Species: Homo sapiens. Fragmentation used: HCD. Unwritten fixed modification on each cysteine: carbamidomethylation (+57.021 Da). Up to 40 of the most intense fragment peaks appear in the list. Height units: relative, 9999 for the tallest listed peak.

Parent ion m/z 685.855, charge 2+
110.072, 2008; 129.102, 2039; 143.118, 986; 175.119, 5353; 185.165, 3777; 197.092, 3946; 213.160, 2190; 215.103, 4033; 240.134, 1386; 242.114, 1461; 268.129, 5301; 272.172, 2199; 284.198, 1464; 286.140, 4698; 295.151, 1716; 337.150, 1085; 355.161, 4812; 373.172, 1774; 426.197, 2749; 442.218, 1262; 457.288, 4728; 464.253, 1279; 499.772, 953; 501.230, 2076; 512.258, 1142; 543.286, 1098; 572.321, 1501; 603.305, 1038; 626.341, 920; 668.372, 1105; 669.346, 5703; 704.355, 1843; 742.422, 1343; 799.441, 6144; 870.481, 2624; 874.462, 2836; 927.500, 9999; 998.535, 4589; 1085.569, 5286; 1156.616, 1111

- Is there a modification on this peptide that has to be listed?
  Modified: yes (acetylation on the N-terminus).

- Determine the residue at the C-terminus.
  R = arginine.

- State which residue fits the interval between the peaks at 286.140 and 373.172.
  Measured gap 87.032 versus residue mass 87.032: a match to serine (S).

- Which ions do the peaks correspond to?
  175.119 (y1+); 272.172 (y2+); 457.288 (y4+); 572.321 (y5+); 742.422 (y7+); 799.441 (y8+); 870.481 (y9+); 927.500 (y10+); 464.253 (y10++); 998.535 (y11+); 499.772 (y11++); 1085.569 (y12+); 543.286 (y12++); 1156.616 (y13+); 215.103 (b2+); 286.140 (b3+); 373.172 (b4+); 501.230 (b6+); 668.372 (y6-NH3+); 197.092 (b2-H2O+); 268.129 (b3-H2O+); 355.161 (b4-H2O+); 426.197 (b5-H2O+)

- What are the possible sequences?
  (+42.01)-ATASAGAGGIDGKPR (confidence 99%)